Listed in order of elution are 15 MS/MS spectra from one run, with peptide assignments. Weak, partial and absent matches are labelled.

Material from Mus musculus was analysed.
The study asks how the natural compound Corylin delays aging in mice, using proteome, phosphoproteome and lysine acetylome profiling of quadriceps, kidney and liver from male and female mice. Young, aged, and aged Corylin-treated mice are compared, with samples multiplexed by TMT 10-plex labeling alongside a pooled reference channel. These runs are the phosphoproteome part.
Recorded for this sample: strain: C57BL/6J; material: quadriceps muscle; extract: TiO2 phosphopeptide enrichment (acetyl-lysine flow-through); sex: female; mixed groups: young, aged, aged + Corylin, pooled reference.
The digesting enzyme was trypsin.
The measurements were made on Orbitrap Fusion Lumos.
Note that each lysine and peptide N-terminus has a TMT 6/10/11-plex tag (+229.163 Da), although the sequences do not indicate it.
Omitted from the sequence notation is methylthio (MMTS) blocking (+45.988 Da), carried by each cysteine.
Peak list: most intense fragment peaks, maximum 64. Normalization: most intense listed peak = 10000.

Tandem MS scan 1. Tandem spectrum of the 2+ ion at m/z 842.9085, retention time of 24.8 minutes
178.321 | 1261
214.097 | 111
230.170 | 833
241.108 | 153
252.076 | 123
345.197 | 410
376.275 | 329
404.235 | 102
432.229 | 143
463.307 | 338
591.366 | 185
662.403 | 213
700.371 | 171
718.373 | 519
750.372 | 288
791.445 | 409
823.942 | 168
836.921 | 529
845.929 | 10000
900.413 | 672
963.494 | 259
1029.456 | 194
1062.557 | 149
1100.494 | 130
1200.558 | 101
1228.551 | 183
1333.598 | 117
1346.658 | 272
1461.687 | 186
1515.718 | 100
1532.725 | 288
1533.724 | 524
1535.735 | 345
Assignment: unassigned

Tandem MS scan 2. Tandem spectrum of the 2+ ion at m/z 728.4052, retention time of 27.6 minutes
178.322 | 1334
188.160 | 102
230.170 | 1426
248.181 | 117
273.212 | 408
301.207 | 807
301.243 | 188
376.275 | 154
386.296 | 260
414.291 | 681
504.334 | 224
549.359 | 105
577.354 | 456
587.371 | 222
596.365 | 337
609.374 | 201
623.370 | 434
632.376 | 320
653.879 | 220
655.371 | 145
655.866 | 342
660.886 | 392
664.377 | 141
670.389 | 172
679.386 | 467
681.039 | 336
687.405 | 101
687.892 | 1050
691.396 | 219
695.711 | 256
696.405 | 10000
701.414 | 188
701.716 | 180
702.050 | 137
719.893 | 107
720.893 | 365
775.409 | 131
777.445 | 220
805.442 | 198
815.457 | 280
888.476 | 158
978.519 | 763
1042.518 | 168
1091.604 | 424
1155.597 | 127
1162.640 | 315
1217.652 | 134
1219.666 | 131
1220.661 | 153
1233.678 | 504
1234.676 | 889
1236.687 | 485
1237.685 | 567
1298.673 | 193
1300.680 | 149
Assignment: none found

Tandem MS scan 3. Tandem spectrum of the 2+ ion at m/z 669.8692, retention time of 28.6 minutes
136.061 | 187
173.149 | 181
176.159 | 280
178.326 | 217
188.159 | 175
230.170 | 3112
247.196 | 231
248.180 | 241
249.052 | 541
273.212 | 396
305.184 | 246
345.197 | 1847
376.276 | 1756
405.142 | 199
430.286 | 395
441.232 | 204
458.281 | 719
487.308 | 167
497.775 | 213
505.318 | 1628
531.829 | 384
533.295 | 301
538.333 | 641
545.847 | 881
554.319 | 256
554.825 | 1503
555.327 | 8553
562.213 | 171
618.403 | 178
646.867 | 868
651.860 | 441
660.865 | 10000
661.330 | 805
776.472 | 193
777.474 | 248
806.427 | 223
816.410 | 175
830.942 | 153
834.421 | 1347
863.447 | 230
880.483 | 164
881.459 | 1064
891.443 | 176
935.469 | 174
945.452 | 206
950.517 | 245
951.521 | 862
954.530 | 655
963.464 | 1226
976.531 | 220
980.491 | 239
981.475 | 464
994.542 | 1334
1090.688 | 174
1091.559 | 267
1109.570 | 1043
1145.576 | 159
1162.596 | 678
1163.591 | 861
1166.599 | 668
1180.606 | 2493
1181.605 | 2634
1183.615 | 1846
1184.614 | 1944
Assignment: unidentified

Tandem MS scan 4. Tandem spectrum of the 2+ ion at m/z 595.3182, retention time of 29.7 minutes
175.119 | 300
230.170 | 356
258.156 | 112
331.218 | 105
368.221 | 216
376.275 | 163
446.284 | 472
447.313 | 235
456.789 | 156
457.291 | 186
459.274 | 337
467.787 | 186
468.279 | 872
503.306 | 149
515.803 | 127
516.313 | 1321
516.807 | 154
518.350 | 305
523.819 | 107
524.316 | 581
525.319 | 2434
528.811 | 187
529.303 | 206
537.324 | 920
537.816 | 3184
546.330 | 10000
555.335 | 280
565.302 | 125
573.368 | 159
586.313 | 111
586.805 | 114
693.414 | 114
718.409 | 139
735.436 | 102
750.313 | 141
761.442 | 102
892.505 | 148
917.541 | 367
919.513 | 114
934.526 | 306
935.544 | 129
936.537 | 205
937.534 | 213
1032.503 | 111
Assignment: TTFRVT[Phospho]R
Est. probability: 75%
Competing matches: anything else (confidence 25%)
Matched peaks:
175.119 | 300 (y1)
230.170 | 356 (intact tag)
258.156 | 112 (y2-H3PO4)
331.218 | 105 (b1)
368.221 | 216 (b4++)
376.275 | 163 (?)
446.284 | 472 (?)
447.313 | 235 (?)
456.789 | 156 (?)
457.291 | 186 (?)
459.274 | 337 (b6-H3PO4++)
467.787 | 186 (?)
468.279 | 872 (?)
503.306 | 149 (?)
515.803 | 127 (?)
516.313 | 1321 (?)
516.807 | 154 (?)
518.350 | 305 (?)
523.819 | 107 (?)
524.316 | 581 (?)
525.319 | 2434 (?)
528.811 | 187 (?)
529.303 | 206 (?)
537.324 | 920 (?)
537.816 | 3184 (?)
546.330 | 10000 (prec-H3PO4++)
555.335 | 280 (?)
565.302 | 125 (?)
573.368 | 159 (?)
586.313 | 111 (prec-H2O++)
586.805 | 114 (prec-NH3++)
693.414 | 114 (?)
718.409 | 139 (b4-NH3)
735.436 | 102 (b4)
750.313 | 141 (?)
761.442 | 102 (y6-H3PO4)
892.505 | 148 (?)
917.541 | 367 (b6-H3PO4)
919.513 | 114 (?)
934.526 | 306 (?)
935.544 | 129 (?)
936.537 | 205 (?)
937.534 | 213 (?)
1032.503 | 111 (?)

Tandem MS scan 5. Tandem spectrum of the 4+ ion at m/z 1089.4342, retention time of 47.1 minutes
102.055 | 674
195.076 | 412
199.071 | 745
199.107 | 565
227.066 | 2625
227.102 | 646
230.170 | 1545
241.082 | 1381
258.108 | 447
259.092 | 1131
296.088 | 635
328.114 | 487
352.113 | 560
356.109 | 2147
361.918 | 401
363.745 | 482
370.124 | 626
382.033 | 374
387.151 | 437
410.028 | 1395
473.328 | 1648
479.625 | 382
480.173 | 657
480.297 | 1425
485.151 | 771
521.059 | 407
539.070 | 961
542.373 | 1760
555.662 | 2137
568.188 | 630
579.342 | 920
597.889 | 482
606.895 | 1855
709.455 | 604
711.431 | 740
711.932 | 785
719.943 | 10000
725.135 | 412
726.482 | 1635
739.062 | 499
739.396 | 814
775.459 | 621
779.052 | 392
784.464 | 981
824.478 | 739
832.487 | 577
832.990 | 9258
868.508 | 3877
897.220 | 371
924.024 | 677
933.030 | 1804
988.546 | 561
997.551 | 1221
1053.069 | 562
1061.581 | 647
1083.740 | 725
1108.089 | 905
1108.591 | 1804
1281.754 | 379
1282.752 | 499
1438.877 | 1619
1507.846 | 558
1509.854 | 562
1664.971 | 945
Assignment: no peptide assigned

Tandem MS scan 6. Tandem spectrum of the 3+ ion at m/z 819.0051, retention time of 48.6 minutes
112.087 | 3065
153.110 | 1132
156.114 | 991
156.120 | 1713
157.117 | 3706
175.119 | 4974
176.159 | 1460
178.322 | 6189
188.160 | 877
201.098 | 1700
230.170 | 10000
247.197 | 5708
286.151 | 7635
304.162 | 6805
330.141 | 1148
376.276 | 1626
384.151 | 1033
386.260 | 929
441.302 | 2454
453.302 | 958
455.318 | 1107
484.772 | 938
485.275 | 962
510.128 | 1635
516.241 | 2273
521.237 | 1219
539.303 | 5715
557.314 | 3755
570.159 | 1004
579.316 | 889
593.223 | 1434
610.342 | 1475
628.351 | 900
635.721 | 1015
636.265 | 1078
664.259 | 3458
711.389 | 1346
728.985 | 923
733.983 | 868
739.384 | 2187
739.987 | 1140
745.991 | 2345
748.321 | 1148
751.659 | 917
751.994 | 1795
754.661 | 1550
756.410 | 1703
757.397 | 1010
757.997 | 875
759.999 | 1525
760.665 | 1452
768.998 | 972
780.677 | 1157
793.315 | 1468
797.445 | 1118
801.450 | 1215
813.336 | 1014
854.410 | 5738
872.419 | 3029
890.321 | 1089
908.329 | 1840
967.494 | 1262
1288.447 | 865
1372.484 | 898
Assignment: unidentified

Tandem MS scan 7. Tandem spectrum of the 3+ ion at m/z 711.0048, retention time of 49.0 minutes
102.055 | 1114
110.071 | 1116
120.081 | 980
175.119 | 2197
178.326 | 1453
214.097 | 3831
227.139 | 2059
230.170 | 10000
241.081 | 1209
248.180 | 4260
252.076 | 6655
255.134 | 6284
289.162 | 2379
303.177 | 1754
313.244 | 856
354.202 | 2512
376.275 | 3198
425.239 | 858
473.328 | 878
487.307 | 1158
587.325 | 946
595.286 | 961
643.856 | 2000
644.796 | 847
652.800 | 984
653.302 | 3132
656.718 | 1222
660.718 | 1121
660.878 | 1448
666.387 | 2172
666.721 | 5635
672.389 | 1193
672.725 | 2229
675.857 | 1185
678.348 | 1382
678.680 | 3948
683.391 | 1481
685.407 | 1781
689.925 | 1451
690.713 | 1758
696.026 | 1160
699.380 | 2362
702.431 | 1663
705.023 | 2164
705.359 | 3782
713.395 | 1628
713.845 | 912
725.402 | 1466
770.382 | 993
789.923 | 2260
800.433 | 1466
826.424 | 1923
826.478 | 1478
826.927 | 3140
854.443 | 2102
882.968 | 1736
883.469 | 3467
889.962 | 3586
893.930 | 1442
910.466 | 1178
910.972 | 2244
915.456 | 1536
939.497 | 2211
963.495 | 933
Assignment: unassigned

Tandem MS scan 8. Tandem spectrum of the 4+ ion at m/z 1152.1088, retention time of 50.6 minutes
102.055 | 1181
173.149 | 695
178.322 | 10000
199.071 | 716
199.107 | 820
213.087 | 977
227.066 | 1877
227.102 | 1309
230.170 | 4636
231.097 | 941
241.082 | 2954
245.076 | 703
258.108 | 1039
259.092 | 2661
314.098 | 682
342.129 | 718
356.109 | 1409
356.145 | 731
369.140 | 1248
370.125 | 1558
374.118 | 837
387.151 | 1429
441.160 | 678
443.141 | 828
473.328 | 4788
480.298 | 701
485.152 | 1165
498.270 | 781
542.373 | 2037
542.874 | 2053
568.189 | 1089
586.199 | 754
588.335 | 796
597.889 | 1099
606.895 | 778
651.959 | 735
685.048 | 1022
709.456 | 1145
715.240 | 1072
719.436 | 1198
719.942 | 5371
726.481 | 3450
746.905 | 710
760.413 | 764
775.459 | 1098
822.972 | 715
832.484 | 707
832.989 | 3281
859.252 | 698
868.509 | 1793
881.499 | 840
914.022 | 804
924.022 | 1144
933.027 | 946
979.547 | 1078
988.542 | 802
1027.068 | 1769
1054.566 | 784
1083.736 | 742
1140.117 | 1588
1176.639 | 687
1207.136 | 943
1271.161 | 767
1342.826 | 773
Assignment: unidentified

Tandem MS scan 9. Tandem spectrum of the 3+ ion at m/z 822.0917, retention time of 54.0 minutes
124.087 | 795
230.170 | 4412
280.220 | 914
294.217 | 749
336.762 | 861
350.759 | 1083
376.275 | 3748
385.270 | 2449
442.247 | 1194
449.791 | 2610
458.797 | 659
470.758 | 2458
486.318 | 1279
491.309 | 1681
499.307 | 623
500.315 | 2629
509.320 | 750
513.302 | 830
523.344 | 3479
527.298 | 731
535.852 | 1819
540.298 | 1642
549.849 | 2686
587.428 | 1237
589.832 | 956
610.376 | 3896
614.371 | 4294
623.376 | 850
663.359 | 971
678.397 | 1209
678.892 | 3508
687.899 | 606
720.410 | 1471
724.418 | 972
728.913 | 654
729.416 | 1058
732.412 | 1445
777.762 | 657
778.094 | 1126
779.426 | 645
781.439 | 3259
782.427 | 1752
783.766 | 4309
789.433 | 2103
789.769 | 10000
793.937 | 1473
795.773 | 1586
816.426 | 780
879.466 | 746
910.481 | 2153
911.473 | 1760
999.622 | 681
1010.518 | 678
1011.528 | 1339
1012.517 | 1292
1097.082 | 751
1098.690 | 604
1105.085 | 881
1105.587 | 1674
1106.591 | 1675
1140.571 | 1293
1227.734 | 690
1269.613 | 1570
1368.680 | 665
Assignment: unassigned

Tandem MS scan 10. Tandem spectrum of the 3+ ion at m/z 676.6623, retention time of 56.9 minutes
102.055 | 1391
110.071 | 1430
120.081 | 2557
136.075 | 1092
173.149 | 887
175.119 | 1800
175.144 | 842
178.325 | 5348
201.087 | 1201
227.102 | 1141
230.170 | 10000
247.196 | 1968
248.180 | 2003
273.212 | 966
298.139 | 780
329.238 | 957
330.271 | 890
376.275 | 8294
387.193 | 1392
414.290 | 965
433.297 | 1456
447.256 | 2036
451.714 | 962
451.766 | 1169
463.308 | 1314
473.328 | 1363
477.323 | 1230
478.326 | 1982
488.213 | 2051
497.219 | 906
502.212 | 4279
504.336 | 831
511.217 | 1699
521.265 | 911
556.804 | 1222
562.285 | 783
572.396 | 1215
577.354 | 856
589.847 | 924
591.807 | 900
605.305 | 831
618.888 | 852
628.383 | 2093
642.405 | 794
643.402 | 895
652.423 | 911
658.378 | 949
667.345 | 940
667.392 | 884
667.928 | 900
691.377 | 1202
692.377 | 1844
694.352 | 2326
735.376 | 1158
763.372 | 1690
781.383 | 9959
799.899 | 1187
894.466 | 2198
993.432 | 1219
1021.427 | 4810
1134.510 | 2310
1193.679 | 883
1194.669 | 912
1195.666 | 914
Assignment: not identified

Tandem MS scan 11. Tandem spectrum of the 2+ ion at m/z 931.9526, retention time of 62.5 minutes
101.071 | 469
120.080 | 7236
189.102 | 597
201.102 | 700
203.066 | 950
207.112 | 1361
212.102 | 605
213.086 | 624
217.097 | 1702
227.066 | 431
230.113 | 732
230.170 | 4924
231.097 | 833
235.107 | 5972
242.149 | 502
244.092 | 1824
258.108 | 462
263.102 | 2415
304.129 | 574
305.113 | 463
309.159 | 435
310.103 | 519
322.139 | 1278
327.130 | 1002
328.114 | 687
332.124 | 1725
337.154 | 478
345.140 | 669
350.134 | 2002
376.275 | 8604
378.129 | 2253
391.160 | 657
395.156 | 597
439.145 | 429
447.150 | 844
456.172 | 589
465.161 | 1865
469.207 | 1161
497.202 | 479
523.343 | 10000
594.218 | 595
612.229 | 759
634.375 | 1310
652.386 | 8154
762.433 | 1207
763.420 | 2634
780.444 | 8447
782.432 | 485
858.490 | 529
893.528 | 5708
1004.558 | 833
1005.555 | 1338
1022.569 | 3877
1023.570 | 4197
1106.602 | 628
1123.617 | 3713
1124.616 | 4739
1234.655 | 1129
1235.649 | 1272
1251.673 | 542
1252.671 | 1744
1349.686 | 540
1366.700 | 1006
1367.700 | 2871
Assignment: none found

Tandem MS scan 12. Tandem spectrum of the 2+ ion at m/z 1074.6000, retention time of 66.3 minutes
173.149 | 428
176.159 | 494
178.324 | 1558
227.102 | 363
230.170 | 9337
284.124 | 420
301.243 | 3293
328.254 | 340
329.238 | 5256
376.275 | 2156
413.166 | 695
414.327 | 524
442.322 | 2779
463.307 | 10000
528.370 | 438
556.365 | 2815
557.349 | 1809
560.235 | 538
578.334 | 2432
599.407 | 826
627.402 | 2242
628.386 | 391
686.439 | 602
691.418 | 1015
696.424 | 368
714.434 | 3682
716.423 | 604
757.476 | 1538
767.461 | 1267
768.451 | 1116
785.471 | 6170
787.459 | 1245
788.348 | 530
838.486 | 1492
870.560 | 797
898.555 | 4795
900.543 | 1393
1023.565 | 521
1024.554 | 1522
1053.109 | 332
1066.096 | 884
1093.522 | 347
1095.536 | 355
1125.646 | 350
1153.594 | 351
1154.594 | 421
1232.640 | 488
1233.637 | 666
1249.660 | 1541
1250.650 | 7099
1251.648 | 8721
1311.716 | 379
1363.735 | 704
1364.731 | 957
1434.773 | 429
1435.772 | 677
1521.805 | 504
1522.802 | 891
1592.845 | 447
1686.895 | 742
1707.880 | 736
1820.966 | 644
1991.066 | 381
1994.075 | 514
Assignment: unknown

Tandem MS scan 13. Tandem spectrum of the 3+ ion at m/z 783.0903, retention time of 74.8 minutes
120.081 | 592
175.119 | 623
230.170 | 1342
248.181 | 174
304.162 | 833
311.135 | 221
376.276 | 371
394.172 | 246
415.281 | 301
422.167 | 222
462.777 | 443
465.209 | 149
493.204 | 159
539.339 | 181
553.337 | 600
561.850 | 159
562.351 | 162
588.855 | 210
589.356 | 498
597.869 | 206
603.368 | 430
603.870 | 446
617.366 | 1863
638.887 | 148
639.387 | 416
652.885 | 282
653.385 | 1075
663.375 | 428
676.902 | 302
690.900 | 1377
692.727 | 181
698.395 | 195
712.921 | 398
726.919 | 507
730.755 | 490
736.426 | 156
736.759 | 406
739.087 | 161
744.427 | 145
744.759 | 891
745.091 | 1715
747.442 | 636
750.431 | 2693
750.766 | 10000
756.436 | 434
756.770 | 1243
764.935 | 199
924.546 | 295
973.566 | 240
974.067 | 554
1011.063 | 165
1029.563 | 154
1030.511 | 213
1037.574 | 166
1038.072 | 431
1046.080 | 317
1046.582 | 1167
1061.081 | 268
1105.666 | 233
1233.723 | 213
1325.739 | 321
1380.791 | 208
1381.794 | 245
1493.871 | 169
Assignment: AGS[Phospho]RILDKLQFFEER
Est. probability: 60%
Competing matches: anything else (confidence 40%)
Matched peaks:
120.081 | 592 (immonium F)
175.119 | 623 (y1)
230.170 | 1342 (intact tag)
248.181 | 174 (?)
304.162 | 833 (y2)
311.135 | 221 (?)
376.276 | 371 (?)
394.172 | 246 (?)
415.281 | 301 (?)
422.167 | 222 (?)
462.777 | 443 (b7-H3PO4++)
465.209 | 149 (?)
493.204 | 159 (?)
539.339 | 181 (?)
553.337 | 600 (?)
561.850 | 159 (?)
562.351 | 162 (?)
588.855 | 210 (?)
589.356 | 498 (?)
597.869 | 206 (?)
603.368 | 430 (?)
603.870 | 446 (?)
617.366 | 1863 (?)
638.887 | 148 (?)
639.387 | 416 (?)
652.885 | 282 (?)
653.385 | 1075 (?)
663.375 | 428 (y8++)
676.902 | 302 (?)
690.900 | 1377 (?)
692.727 | 181 (?)
698.395 | 195 (?)
712.921 | 398 (?)
726.919 | 507 (?)
730.755 | 490 (?)
736.426 | 156 (?)
736.759 | 406 (?)
739.087 | 161 (?)
744.427 | 145 (?)
744.759 | 891 (?)
745.091 | 1715 (?)
747.442 | 636 (?)
750.431 | 2693 (prec-H3PO4+++)
750.766 | 10000 (?)
756.436 | 434 (?)
756.770 | 1243 (?)
764.935 | 199 (?)
924.546 | 295 (b7-H3PO4)
973.566 | 240 (b13-H3PO4++)
974.067 | 554 (b13-H3PO4++ M+1)
1011.063 | 165 (?)
1029.563 | 154 (?)
1030.511 | 213 (?)
1037.574 | 166 (?)
1038.072 | 431 (b14-H3PO4++)
1046.080 | 317 (?)
1046.582 | 1167 (?)
1061.081 | 268 (?)
1105.666 | 233 (?)
1233.723 | 213 (?)
1325.739 | 321 (y8)
1380.791 | 208 (?)
1381.794 | 245 (?)
1493.871 | 169 (?)

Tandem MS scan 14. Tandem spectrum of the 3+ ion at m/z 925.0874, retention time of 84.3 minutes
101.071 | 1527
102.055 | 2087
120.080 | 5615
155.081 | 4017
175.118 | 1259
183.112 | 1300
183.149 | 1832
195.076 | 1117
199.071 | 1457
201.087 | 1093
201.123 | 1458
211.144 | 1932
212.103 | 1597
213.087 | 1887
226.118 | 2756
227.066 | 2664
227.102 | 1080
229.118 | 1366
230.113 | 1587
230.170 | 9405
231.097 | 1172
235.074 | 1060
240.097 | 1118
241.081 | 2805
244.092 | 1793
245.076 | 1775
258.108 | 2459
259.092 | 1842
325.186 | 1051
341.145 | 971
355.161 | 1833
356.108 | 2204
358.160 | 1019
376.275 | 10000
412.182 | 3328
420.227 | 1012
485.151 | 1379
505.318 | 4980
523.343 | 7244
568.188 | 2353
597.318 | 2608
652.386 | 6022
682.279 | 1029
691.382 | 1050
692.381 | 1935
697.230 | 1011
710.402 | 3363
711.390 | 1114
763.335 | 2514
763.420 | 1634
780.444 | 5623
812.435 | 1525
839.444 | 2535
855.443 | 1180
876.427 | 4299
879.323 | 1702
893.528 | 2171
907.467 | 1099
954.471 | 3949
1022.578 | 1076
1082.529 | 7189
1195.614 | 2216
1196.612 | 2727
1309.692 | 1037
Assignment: unidentified

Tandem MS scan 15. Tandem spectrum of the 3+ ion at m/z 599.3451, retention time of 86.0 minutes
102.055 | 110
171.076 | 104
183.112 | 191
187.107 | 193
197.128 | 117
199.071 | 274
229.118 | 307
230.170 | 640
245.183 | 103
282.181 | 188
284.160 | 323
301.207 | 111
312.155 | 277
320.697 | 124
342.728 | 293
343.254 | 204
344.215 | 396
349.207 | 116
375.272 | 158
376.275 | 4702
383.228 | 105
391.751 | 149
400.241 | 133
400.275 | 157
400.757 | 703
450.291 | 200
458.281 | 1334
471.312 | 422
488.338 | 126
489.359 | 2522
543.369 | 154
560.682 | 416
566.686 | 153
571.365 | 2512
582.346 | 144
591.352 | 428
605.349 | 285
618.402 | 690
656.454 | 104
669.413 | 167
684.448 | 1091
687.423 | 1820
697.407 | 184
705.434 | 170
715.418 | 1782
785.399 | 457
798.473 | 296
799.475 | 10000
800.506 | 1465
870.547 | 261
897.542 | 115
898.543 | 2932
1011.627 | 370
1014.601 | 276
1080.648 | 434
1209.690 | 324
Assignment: LDILDVLS[Phospho]EIK
Est. probability: 99%
Elemental formula: C73[13C]8H141N14[15N]2O26P | Calculated monoisotopic mass: 1795.0150 Da | Matched intensity: 82% | Species: Mus musculus
Matched peaks:
102.055 | 110 (immonium E)
171.076 | 104 (?)
183.112 | 191 (?)
187.107 | 193 (?)
197.128 | 117 (?)
199.071 | 274 (?)
229.118 | 307 (internal-DI)
230.170 | 640 (intact tag)
245.183 | 103 (y2++)
282.181 | 188 (?)
284.160 | 323 (?)
301.207 | 111 (?)
312.155 | 277 (?)
320.697 | 124 (?)
342.728 | 293 (?)
343.254 | 204 (b1)
344.215 | 396 (y4-H3PO4++)
349.207 | 116 (?)
375.272 | 158 (?)
376.275 | 4702 (y1)
383.228 | 105 (?)
391.751 | 149 (?)
400.241 | 133 (?)
400.275 | 157 (?)
400.757 | 703 (y5-H3PO4++)
450.291 | 200 (y6-H3PO4++)
458.281 | 1334 (b2)
471.312 | 422 (?)
488.338 | 126 (?)
489.359 | 2522 (y2)
543.369 | 154 (a3)
560.682 | 416 (?)
566.686 | 153 (prec-H3PO4+++)
571.365 | 2512 (b3)
582.346 | 144 (?)
591.352 | 428 (?)
605.349 | 285 (?)
618.402 | 690 (y3)
656.454 | 104 (a4)
669.413 | 167 (?)
684.448 | 1091 (b4)
687.423 | 1820 (y4-H3PO4)
697.407 | 184 (?)
705.434 | 170 (?)
715.418 | 1782 (?)
785.399 | 457 (y4)
798.473 | 296 (?)
799.475 | 10000 (b5)
800.506 | 1465 (y5-H3PO4)
870.547 | 261 (a6)
897.542 | 115 (?)
898.543 | 2932 (b6)
1011.627 | 370 (b7)
1014.601 | 276 (y7-H3PO4)
1080.648 | 434 (b8-H3PO4)
1209.690 | 324 (b9-H3PO4)